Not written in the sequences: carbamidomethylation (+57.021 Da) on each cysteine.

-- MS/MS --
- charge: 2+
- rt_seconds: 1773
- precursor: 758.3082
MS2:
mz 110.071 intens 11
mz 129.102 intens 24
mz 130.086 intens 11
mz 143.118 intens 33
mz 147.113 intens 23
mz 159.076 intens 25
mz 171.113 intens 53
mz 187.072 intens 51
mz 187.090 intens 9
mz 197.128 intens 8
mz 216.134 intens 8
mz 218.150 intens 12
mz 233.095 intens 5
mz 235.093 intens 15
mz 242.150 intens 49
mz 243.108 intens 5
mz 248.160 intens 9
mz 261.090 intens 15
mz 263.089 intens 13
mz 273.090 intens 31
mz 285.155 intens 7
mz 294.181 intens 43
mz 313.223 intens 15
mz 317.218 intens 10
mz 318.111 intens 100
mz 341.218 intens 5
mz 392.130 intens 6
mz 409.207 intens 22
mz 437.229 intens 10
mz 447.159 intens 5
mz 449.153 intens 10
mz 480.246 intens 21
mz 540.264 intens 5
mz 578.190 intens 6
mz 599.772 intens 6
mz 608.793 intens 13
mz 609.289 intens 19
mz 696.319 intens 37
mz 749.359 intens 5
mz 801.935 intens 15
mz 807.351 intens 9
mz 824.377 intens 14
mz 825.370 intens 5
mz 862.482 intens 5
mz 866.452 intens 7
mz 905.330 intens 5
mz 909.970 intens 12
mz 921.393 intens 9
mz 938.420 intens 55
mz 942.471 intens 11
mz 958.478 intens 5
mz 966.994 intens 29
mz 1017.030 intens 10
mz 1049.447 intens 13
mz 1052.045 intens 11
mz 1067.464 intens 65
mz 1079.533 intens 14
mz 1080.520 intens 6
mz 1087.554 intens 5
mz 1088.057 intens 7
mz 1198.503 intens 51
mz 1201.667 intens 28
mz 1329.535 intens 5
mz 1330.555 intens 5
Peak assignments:
  147.113 y1
  294.181 y2
  409.207 y3
  480.246 y4
  609.289 y5
  696.319 y6
  824.377 y7
  938.420 y8
  1067.464 y9
  1198.503 y10
  1329.535 y11
  187.072 b2
  318.111 b3
  449.153 b4
  578.190 b5
  129.102 y1-H2O
  130.086 y1-NH3
  807.351 y7-NH3
  921.393 y8-NH3
  1049.447 y9-H2O
  159.076 a2
  233.095 int ME-CO
  235.093 int MM-CO
  243.108 int NQ
  261.090 int ME
  263.089 int MM
  392.130 int MME
Proposed sequence: DAMMENQSEADFK
Estimated probability: 99%
Modified residues: none | Calculated mass: 1514.6017 Da | Precursor mass error: +0.1 ppm | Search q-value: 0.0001 | Protein's organism: Psylliodes chrysocephalus

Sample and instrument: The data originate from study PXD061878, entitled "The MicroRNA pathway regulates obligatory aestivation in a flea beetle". Origin (species): Psylliodes chrysocephalus. Sample conditions: material: whole body, adult females (pool of 4). Proteins were digested with trypsin. The fragmentation method was HCD, and the measurements were made on Q Exactive.